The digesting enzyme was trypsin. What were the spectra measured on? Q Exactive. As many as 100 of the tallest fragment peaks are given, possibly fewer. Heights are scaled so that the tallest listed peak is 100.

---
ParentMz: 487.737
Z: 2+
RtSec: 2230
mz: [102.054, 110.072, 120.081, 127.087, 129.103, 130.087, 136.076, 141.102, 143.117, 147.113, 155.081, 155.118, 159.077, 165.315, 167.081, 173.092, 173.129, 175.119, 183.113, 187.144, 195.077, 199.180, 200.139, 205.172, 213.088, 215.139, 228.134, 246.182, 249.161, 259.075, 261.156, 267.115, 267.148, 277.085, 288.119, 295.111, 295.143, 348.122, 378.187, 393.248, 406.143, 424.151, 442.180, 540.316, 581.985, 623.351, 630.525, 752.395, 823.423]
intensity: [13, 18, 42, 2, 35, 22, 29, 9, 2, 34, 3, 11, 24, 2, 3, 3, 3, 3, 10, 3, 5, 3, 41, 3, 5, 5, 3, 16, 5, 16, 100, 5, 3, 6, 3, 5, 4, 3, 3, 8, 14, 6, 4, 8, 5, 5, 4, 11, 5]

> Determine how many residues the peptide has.
It contains 8 residues.

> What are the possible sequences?
SAEM(+15.99)FFVK
How sure: 0.99

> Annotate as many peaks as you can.
120.081,immonium F
129.103,y1-H2O
147.113,y1
159.077,b2
130.087,y1-NH3
246.182,y2
406.143,internal EM(+15.99)F-H2O
102.054,immonium E
752.395,y6-CH4SO
393.248,y3
540.316,y4
424.151,internal EM(+15.99)F
623.351,y5-CH4SO
442.180,internal M(+15.99)FF
348.122,internal AEM(+15.99)
288.119,b3